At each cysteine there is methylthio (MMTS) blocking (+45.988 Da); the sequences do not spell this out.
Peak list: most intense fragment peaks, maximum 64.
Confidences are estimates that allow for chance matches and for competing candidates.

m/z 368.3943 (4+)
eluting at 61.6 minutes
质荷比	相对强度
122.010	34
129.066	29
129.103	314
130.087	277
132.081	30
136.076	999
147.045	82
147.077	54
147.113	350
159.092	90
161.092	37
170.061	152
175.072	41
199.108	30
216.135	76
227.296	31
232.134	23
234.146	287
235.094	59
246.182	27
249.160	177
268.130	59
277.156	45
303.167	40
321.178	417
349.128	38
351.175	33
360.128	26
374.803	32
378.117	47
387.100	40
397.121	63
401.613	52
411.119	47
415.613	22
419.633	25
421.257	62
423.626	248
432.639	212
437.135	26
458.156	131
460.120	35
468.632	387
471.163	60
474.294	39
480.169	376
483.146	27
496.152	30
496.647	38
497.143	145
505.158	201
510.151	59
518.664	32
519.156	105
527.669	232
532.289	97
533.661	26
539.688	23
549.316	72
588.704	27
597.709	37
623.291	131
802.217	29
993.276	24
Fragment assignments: 136.076 is imm. Y, 321.178 is y3+, 147.113 is y1+, 129.103 is y1-H2O+, 234.146 is y2+, 130.087 is y1-NH3+, 249.160 is a2+, 216.135 is y2-H2O+, 277.156 is b2+, 303.167 is y3-H2O+, 161.092 is y3++, 597.709 is y10++, 588.704 is y10-H2O++
Top candidate: YICDNQDTISSK plus a calcium ion in place of two protons (+37.947 Da), site not determined
Confidence: low, 40%

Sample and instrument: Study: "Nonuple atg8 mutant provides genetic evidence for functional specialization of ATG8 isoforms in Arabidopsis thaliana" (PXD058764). The sample derives from Arabidopsis thaliana. Conditions of this sample: strain: Col-0; material: seedlings, 7-day-old; extract: streptavidin pull-down of biotinylated proteins, on-bead trypsin digest. Enzyme used for proteolysis: trypsin. Instrument: Orbitrap Exploris 480; fragmentation: HCD.